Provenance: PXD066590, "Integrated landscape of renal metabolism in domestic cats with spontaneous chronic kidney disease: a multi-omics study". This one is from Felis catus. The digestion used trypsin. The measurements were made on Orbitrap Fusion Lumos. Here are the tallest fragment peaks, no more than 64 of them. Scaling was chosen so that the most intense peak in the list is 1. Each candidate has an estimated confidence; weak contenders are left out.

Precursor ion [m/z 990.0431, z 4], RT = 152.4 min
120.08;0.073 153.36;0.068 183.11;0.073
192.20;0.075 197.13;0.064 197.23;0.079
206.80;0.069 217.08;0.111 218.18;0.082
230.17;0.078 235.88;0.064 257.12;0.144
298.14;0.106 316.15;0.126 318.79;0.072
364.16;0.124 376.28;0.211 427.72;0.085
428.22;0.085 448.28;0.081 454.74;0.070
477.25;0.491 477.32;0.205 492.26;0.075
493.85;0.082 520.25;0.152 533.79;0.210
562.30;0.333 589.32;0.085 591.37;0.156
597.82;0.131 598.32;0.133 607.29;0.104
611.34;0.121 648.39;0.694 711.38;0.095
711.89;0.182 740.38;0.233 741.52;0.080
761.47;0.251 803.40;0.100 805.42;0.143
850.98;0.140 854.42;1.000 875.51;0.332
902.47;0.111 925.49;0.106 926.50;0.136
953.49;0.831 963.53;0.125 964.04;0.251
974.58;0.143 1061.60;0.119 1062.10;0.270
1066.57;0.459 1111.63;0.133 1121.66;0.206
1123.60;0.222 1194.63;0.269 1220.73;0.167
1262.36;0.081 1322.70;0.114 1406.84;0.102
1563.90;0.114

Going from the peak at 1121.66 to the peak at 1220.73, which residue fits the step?
The gap is 99.07, which matches valine (V), residue mass 99.07.

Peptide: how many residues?
Length: 33 residues.

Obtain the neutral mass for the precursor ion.
3956.143 Da, obtained as 4 × (m/z − 1.00728).

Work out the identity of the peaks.
376.28 y1, 477.32 y2, 591.37 y3, 648.39 y4, 761.47 y5, 875.51 y6, 974.58 y7, 1121.66 y8, 1220.73 y9, 963.53 y16++, 1061.60 y18++, 448.28 b2, 611.34 b3, 740.38 b4, 854.42 b5, 953.49 b6, 1066.57 b7, 1123.60 b8, 1194.63 b9, 1322.70 b10, 925.49 a6, 197.13 int. VP, 217.08 int. SE, 257.12 int. GAQ, 298.14 int. VSE-H2O, 316.15 int. VSE, 364.16 int. PEH, 607.29 int. PEHGVS, 120.08 imm. F, 230.17 intact tag, 964.04 y16++ M+1, 1062.10 y18++ M+1

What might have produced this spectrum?
[TMT6plex]-AFYENVLGAQVSEVVPVPEHGVSVVFVNLGNTK[TMT6plex]
Conf.: confident
Also possible: nothing close